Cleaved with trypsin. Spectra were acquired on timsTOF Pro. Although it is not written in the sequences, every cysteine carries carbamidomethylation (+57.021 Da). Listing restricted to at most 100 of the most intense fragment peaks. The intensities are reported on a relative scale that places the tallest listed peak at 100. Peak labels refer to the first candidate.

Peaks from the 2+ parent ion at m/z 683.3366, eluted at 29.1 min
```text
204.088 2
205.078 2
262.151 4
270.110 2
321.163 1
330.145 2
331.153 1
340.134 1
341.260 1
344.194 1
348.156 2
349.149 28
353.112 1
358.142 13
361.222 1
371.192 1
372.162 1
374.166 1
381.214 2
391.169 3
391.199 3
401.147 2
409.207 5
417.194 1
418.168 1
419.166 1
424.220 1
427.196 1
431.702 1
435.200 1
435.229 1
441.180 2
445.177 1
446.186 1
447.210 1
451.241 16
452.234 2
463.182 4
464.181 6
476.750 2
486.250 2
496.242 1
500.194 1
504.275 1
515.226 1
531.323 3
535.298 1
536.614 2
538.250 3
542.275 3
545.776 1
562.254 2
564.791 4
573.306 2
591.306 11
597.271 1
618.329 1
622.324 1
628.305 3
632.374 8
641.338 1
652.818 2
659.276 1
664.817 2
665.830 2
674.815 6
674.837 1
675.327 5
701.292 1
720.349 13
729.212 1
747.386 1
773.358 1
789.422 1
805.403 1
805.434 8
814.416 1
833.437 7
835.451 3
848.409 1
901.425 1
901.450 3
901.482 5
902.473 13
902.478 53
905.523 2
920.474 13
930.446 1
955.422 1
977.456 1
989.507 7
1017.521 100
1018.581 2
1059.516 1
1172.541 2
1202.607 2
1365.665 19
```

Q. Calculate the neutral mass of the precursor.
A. 1364.659 Da, the result of (m/z minus 1.00728) times 2.

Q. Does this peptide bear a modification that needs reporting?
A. None to report.

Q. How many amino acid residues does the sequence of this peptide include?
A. 12 residues.

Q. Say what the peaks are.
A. {"391.199": "y3", "504.275": "y4", "591.306": "y5", "720.349": "y6", "833.437": "y7", "920.474": "y8", "1017.521": "y9", "1202.607": "y11", "349.149": "b3", "374.166": "y3-NH3", "573.306": "y5-H2O", "902.473": "y8-H2O", "564.791": "y10-NH3++", "515.226": "b5-H2O", "628.305": "b6-H2O", "1059.516": "b10-NH3", "674.815": "parent-NH3++", "1365.665": "parent"}

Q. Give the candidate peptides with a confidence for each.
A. YGQPSIESITDR
Est. probability: 0.99

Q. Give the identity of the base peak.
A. m/z 1017.521 = y9; the last 9 residues (PSIESITDR), charge 1+.

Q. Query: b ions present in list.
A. b3.